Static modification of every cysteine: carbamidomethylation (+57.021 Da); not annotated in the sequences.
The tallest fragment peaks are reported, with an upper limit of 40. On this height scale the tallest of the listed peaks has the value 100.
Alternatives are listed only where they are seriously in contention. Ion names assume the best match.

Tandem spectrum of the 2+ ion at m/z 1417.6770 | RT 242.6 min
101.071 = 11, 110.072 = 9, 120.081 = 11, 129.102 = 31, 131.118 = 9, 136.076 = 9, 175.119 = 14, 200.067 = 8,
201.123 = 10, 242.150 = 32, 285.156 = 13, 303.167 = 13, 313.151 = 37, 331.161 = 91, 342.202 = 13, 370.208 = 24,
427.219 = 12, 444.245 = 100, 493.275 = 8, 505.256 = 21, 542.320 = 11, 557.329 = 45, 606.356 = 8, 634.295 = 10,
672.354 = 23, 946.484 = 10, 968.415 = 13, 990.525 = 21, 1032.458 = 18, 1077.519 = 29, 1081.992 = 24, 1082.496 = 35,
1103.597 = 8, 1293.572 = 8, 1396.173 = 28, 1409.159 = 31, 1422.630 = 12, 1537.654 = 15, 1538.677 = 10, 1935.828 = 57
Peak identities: 444.245 (b4) | 331.161 (b3) | 1935.828 (y16) | 557.329 (b5) | 313.151 (b3-H2O) | 1082.496 (y18 2+ isotope) | 242.150 (int(QL)) | 1409.159 (precursor-NH3 2+) | 1077.519 (y9) | 1081.992 (y18 2+) | 672.354 (b6) | 505.256 (y4) | 1032.458 (y17 2+) | 1537.654 (y13) | 175.119 (y1) | 342.202 (int(LLD)) | 968.415 (y16 2+) | 303.167 (a3) | 1422.630 (y12) | 101.071 (imm. Q) | 201.123 (int(SI)) | 634.295 (y5) | 946.484 (y8) | 200.067 (b2-H2O)
Call: (+43.01)-SSILLDVKPWDDETDMAQLEACVR
Probability: 0.99
Molecular formula: C120H192N32O43S2 | Calculated mass: 2833.3262 Da | Share of listed intensity explained: 75% | Bond coverage: 13 of 23 | Neutral mass: 2833.339 Da | Order taken from the database: S1-I3, P9-D11, E13-D15, A17-L19, A21-V23

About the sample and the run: Taxon: Homo sapiens. The sample: material: cell line; strain: SNU119. Enzyme used for proteolysis: trypsin. Precursor fragmentation: HCD.